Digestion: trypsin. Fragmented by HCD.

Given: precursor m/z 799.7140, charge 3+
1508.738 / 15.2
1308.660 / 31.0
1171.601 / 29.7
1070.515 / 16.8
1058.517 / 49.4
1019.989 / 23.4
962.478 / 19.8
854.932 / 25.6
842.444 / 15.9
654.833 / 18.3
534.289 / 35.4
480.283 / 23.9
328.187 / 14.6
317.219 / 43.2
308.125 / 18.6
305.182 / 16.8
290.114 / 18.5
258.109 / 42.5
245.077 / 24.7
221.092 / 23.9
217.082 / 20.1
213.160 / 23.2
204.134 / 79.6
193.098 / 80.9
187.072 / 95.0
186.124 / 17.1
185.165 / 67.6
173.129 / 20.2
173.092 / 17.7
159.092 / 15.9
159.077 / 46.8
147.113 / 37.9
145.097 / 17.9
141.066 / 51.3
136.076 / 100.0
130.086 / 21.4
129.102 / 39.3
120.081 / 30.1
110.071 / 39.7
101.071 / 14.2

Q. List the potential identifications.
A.
  ADATDNTSLAEHLSETNFYLGK | 99%

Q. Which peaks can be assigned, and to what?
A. immonium Y (136.076) | b2 (187.072) | y2 (204.134) | y9 (1058.517) | a2 (159.077) | y3 (317.219) | b3 (258.109) | immonium H (110.071) | y1-18 (129.102) | y1 (147.113) | y11 (1308.660) | immonium F (120.081) | y10 (1171.601) | y15^2+ (854.932) | y4 (480.283) | y18^2+ (1019.989) | y1-17 (130.086) | int. TD (217.082) | y17^2+ (962.478) | y11^2+ (654.833) | int. AT-28 (145.097) | int. AT (173.092) | y2-18 (186.124) | y19^2+ (1070.515) | y7 (842.444) | y13 (1508.738)